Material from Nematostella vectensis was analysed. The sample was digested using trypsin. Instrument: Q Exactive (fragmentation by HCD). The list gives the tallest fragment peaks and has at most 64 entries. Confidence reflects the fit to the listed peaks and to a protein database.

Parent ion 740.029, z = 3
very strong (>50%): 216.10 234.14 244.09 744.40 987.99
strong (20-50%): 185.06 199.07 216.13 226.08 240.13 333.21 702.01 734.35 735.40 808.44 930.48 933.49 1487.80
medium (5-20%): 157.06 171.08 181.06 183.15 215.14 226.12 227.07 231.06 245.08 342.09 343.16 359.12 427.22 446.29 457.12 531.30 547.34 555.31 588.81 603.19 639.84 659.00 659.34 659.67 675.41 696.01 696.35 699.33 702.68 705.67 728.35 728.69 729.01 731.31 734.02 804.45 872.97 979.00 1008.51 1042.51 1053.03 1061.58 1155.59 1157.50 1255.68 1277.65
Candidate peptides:
1) NEDDEKPLTDKEEQTLVSK (prob. 99%)
Elemental formula: C92H152N24O39
Matched intensity: 76%
Backbone bonds with an ion: 16 of 18
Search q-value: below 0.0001
Protein's organism: Nematostella vectensis
Precursor neutral mass: 2217.065 Da
Residues whose order the peaks leave open: P7-L8, S18-K19
Ion assignments:
234.14  y2
333.21  y3
446.29  y4
547.34  y5
675.41  y6
804.45  y7
933.49  y8
1061.58  y9
531.30  y9^2
588.81  y10^2
1277.65  y11
1487.80  y13
744.40  y13^2
808.44  y14^2
872.97  y15^2
930.48  y16^2
987.99  y17^2
659.00  y17^3
702.01  y18^3
244.09  b2
359.12  b3
603.19  b5
1157.50  b10
216.13  y2-18
215.14  y4-17^2
735.40  y13-18^2
979.00  y17-18^2
226.08  b2-18
227.07  b2-17
342.09  b3-17
457.12  b4-17
216.10  a2
734.02  parent-18^3
734.35  parent-17^3
231.06  int. DD
245.08  int. ED
427.22  int. PLTD
555.31  int. PLTDK